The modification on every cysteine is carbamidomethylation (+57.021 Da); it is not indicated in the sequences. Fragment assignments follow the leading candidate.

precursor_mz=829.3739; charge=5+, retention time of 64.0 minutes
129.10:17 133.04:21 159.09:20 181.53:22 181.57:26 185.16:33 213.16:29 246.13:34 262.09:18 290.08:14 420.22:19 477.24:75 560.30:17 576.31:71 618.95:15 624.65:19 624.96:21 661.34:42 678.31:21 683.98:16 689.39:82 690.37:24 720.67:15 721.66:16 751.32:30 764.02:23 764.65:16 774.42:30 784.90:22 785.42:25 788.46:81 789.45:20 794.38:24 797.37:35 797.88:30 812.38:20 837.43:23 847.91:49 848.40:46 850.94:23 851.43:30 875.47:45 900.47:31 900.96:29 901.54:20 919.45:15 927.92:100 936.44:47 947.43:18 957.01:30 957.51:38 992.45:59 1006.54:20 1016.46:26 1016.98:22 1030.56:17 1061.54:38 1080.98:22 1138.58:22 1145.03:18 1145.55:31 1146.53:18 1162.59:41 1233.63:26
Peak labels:
y1-18: 129.10
a1: 133.04
immonium W: 159.09
a2: 246.13
y4: 560.30
y15^3: 618.95
b18^3: 624.65
y5: 661.34
b20^3: 720.67
b7: 751.32
y6: 774.42
b15^2: 784.90
y13^2: 797.37
y14^2: 847.91
y7: 875.47
a9: 919.45
y15^2: 927.92
b18^2: 936.44
b9: 947.43
y16^2: 992.45
b19^2: 1016.46
y8: 1061.54
b21^2: 1145.03
y9: 1162.59
y10: 1233.63
Plausible peptides:
1) CLGPHGEPVKVGHTVGMDCQECTCEAATWTLTCRPK: highly likely, 90%
Chemical formula: C171H272N52O56S6; Theoretical neutral mass: 4141.8359 Da; Share of listed intensity explained: 41%; Bonds covered: 16 of 35; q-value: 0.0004; Order not shown by the fragments: C1-E7, P8-V9, K10-V15, G16-D18, C24-A26, C33-K36

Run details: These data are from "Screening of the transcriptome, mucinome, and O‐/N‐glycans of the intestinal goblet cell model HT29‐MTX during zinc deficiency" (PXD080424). Taxon: Homo sapiens. Peptides were generated by digestion with trypsin. Instrument: Orbitrap Eclipse, HCD.